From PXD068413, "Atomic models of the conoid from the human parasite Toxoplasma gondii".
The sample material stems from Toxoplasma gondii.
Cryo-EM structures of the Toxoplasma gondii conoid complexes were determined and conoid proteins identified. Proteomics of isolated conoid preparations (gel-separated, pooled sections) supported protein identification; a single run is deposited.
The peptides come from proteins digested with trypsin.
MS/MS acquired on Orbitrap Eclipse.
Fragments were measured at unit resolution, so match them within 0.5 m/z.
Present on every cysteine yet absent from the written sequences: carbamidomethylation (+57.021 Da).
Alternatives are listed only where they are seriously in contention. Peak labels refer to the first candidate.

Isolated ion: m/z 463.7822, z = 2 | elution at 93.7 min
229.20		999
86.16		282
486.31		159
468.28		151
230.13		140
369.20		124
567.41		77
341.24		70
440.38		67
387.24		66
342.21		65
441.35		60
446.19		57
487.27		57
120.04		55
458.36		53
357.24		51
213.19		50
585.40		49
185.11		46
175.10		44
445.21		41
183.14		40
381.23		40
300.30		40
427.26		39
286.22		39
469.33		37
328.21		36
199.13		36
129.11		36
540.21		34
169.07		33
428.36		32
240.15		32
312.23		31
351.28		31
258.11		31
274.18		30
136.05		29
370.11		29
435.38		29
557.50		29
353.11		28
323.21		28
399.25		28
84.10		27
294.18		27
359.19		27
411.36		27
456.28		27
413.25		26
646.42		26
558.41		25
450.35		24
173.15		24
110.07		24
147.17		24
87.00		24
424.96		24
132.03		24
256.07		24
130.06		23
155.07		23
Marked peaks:
m/z 229.20: y2
m/z 86.16: immonium L/I
m/z 486.31: b5
m/z 468.28: b5-H2O
m/z 369.20: b4-H2O
m/z 567.41: b6-H2O
m/z 387.24: b4
m/z 487.27: b5 13C
m/z 585.40: b6
m/z 469.33: b5-H2O 13C
m/z 169.07: b2-H2O
m/z 274.18: b3
m/z 370.11: b4-H2O 13C
m/z 256.07: b3-H2O
Call: EGSLVVIPL (high)
PTMs: none
Monoisotopic mass: 925.5484 Da
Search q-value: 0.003
From protein: Ubiquitin-like domain-containing protein (TGME49_266970, S8EVY2)
Residues: 298-306
Species: Toxoplasma gondii
Observed mass: 925.550 Da